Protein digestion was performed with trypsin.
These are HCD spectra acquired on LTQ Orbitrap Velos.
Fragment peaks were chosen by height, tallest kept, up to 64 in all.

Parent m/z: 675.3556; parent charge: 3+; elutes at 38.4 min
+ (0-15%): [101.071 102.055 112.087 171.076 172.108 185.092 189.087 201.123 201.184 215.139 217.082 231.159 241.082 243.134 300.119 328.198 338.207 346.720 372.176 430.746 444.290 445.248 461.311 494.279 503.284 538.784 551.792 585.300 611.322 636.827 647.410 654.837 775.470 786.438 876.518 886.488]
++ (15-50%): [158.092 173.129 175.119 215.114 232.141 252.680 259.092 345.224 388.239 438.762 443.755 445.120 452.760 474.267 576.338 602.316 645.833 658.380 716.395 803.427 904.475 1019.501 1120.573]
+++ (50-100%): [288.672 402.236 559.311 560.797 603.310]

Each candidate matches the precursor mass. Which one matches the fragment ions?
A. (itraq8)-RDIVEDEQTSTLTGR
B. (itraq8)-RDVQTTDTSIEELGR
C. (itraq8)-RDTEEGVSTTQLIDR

The peptide is (itraq8)-RDVQTTDTSIEELGR (B). Looking at matched b and y ions, we get 7 for A, 21 for B and 5 for C.

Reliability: 0.99
Ion assignments: y1 +R 175.119; y2 +G 232.141; y3 +L 345.224; y4 +E 474.267; y5 +E 603.310; y6 +I 716.395; y7 +S 803.427; y8 +T 904.475; y9 +D 1019.501; b1 +(itraq8)-R 461.311; b1++ 231.159; b2 +D 576.338; b2++ 288.672; b3++ +V 338.207; b4++ +Q 402.236; b5++ +T 452.760; b6++ +T 503.284; b7 +D 1120.573; b7++ 560.797; b8++ +T 611.322; b9++ +S 654.837; y1-NH3 158.092; y2-NH3 215.114; y3-NH3 328.198; y5-H2O 585.300; b2-NH3 559.311; b3-NH3 658.380; b4-NH3 786.438; b5-H2O 886.488; b5-H2O++ 443.755; b6-H2O++ 494.279; b7-H2O++ 551.792; b8-H2O++ 602.316; b9-H2O++ 645.833; a3 647.410; internal-TS-H2O 171.076; internal-SI-CO 173.129; internal-TS 189.087; internal-SI 201.123; internal-IE-CO 215.139; internal-TD 217.082; internal-EE-H2O 241.082; internal-IE 243.134; internal-EE 259.092; internal-IEE 372.176; Q immonium 101.071; E immonium 102.055; R-NH3 immonium 112.087